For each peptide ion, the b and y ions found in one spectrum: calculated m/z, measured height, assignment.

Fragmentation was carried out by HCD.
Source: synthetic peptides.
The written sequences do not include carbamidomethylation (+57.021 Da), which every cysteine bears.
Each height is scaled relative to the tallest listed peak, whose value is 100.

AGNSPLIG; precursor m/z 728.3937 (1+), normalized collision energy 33
129.066	3	b2
189.123	20	y2
243.109	18	b3
302.207	6	y3
330.141	51	b4
399.260	100	y4
427.194	21	b5
486.292	7	y5
540.278	51	b6
653.362	26	b7

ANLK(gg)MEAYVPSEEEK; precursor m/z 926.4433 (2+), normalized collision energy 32
147.113	3	y1
186.087	16	b2
276.155	5	y2
299.171	6	b3
405.198	5	y3
534.241	5	y4
541.309	5	b4
621.273	5	y5
672.350	2	b5
718.325	100	y6
777.361	1	y12^2
801.392	2	b6
817.394	15	y7
872.429	2	b7
980.457	10	y8
1035.493	2	b8
1051.494	12	y9
1180.537	11	y10
1311.577	14	y11
1553.715	2	y12

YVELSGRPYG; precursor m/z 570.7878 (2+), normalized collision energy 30
239.103	6	y2
263.139	45	b2
318.659	3	y6^2
336.155	7	y3
392.182	21	b3
492.257	2	y4
505.266	2	b4
549.278	19	y5
636.310	54	y6
749.394	41	y7
805.420	3	b7
878.437	100	y8
902.473	5	b8
977.505	7	y9

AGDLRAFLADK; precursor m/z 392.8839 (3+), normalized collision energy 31
129.066	16	b2
147.113	40	y1
244.093	4	b3
262.140	40	y2
333.177	23	y3
410.737	4	y7^2
446.261	11	y4
467.279	100	y8^2
513.278	4	b5
524.793	28	y9^2
553.304	78	y10^2
584.315	2	b6
593.329	2	y5
664.366	4	y6
731.383	5	b7
820.468	1	y7
844.468	17	b8

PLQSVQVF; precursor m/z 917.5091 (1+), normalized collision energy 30
166.086	8	y1
211.144	19	b2
339.203	100	b3
426.235	46	b4
525.303	27	b5
653.362	44	b6
752.430	21	b7

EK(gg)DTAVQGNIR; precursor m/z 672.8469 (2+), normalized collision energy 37
175.119	17	y1
288.203	5	y2
372.188	6	b2
402.246	3	y3
459.267	43	y4
487.215	5	b3
587.326	66	y5
659.299	1	b5
686.394	59	y6
757.432	54	y7
858.479	61	y8
973.506	100	y9

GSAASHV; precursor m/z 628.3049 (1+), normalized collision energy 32
216.098	4	b3
255.145	100	y2
287.135	6	b4
342.177	48	y3
374.167	5	b5
413.214	14	y4
484.251	9	y5
511.226	41	b6
571.283	3	y6

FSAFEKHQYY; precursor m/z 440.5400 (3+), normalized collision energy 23
182.081	22	y1
235.108	10	b2
306.145	1	b3
345.145	8	y2
369.682	2	y5^2
453.213	3	b4
473.203	2	y3
488.238	6	b8^2
507.738	12	y7^2
543.256	51	y8^2
569.769	5	b9^2
586.772	100	y9^2
610.262	2	y4
738.357	2	y5
867.400	3	y6
1014.468	1	y7

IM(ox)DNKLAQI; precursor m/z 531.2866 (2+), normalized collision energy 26
132.102	29	y1
260.160	45	y2
261.127	38	b2
331.198	12	y3
366.191	2	b6^2
376.154	10	b3
401.710	15	b7^2
444.282	3	y4
465.739	74	b8^2
474.745	29	y8^2
490.197	7	b4
572.377	6	y5
618.292	12	b5
686.420	12	y6
731.376	27	b6
801.446	100	y7
802.413	88	b7
930.471	43	b8
948.482	55	y8